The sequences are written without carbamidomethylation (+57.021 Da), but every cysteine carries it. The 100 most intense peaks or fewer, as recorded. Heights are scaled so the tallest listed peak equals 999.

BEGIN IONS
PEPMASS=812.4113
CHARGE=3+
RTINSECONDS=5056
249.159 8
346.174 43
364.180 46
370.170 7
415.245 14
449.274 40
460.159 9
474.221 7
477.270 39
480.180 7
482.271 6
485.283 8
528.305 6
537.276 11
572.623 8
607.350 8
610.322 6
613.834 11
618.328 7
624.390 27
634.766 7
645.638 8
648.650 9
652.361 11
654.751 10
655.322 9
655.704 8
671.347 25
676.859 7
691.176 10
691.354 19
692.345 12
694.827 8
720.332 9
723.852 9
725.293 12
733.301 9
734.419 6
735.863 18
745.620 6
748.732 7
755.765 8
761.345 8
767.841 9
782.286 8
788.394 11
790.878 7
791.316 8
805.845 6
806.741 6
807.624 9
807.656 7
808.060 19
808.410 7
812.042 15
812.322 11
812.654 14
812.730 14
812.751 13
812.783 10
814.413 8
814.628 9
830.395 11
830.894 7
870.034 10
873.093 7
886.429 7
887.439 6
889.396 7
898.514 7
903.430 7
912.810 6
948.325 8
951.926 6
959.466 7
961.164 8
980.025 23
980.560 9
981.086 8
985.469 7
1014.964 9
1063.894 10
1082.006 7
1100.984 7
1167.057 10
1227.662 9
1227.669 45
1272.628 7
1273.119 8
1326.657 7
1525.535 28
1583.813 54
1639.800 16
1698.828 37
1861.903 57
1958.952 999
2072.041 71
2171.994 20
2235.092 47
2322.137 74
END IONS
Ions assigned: y16 (1958.952); y19 (2322.137); y17 (2072.041); y15 (1861.903); y13 (1583.813); y18 (2235.092); b3 (364.180); b3-H2O (346.174); a4 (449.274); b4 (477.270); y14 (1698.828); y11++ (671.347); y17+++ (691.354); y12++ (735.863); y10++ (613.834); internal PYDIED (733.301); precursor-NH3+++ (806.741)
Possible identities:
- LSYIPYDIEDSVECLPLRPR (99%)
Modifications: only the fixed ones
Theoretical neutral mass: 2434.2202 Da
Matched intensity: 66%
Precursor neutral mass: 2434.212 Da

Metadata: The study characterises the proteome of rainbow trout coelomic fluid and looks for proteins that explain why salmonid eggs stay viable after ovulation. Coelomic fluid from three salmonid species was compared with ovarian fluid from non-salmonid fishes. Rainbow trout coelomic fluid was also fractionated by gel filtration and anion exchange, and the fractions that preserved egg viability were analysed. Proteolytic enzyme: trypsin. Mass spectrometer used: timsTOF Pro.